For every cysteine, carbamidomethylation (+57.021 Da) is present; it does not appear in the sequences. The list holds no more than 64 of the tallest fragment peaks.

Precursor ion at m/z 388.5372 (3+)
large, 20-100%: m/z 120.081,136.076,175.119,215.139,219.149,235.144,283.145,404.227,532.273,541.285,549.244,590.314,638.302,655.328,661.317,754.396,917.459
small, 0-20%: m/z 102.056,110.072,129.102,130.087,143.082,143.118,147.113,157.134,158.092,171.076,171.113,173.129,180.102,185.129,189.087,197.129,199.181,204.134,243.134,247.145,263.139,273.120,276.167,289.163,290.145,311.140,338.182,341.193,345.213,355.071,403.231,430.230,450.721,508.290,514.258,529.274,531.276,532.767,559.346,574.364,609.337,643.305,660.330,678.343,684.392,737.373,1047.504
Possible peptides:
* VFYVNHQTR 0.99
Modifications: none; Calculated mass: 1162.5883 Da; Backbone bonds with an ion: 8 of 8; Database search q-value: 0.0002; Source protein: WW domain-containing protein (Tb08.5H5.350, Q57UK1); Organism: Trypanosoma brucei; Residues the ladder does not order: none
Peak identities: 110.07 immonium H, 120.08 immonium F, 136.08 immonium Y, 158.09 y1-NH3, 175.12 y1, 219.15 a2, 235.14 internal YV-CO, 247.15 b2, 263.14 internal YV, 276.17 y2, 283.15 internal FY-CO, 311.14 internal FY, 404.23 y3, 450.72 y7-NH3^2, 532.77 y8^2, 541.29 y4, 638.30 y5-NH3, 655.33 y5, 737.37 y6-NH3, 754.40 y6, 917.46 y7, 1047.50 y8-NH3

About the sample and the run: The sample was taken from Trypanosoma brucei. Recorded for this sample: material: cells; time: bloodstream form. The proteins were cleaved with trypsin. The measurements were made on Q Exactive. Fragment m/z values are singly charged equivalents where a charge could be assigned, and as recorded otherwise.